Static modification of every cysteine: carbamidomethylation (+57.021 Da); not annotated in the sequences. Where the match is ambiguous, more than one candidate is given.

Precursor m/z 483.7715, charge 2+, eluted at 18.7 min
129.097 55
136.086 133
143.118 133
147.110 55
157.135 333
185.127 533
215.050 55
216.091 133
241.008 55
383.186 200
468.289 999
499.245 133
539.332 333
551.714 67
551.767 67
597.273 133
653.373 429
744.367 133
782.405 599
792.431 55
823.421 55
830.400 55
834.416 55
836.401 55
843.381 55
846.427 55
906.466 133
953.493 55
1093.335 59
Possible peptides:
1. ALENAPPVR | 99%
PTMs: none; Calculated monoisotopic mass: 965.5294 Da; Explained intensity: 65%; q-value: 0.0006; Neutral mass: 965.528 Da; Residues the ladder does not order: A1-L2, P6-V8
Peak annotations: 157.135 = a2, 185.127 = b2, 468.289 = y4, 499.245 = b5, 539.332 = y5, 653.373 = y6, 782.405 = y7, 792.431 = b8

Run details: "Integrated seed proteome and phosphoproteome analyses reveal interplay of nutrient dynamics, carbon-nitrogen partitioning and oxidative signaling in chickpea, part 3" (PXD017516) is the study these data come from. Taxon: Cicer arietinum. The peptides come from proteins digested with trypsin. Measurements were performed with TripleTOF 6600 as the instrument.